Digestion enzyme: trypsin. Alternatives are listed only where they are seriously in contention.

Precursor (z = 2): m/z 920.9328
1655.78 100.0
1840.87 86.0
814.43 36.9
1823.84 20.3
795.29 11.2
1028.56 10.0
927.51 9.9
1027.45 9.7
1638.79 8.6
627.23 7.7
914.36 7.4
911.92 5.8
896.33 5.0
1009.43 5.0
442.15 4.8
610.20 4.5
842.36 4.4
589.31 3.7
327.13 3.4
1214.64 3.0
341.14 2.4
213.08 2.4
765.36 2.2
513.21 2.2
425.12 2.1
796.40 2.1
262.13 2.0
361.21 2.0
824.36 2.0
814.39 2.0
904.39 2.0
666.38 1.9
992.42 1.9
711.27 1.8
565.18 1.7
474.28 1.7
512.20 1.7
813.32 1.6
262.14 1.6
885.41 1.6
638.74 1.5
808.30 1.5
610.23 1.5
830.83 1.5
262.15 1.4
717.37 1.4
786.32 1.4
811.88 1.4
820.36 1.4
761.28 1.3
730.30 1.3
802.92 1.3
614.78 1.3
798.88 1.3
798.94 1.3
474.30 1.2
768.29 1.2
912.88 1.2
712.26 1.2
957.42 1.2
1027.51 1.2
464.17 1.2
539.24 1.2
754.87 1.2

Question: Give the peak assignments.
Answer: [(262.14, "y(2) +DK"), (361.21, "y(3) +V"), (474.30, "y(4) +I"), (589.31, "y(5) +D"), (717.37, "y(6) +Q"), (814.43, "y(7) +P"), (927.51, "y(8) +L"), (1028.56, "y(9) +T"), (1214.64, "y(10) +W"), (1655.78, "y(14)"), (885.41, "y(15)^2 +N"), (512.20, "b(5)"), (627.23, "b(6) +D"), (813.32, "b(7) +W"), (914.36, "b(8) +T"), (1027.45, "b(9) +L"), (796.40, "y(7)-18"), (1638.79, "y(14)-17"), (610.20, "b(6)-17"), (795.29, "b(7)-18"), (896.33, "b(8)-18"), (1009.43, "b(9)-18"), (911.92, "p-18^2"), (1840.87, "p"), (327.13, "internal NPD"), (341.14, "internal PQD"), (442.15, "internal PDND")]

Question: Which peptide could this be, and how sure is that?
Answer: ANPDNDWTLPQDIVDK
Reliability: secure
Next best: -

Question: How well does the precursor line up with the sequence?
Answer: A theoretical m/z of 920.9392 puts the error at -7.0 ppm.

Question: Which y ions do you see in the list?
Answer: y2, y3, y4, y5, y6, y7, y8, y9, y10, y14 and y15.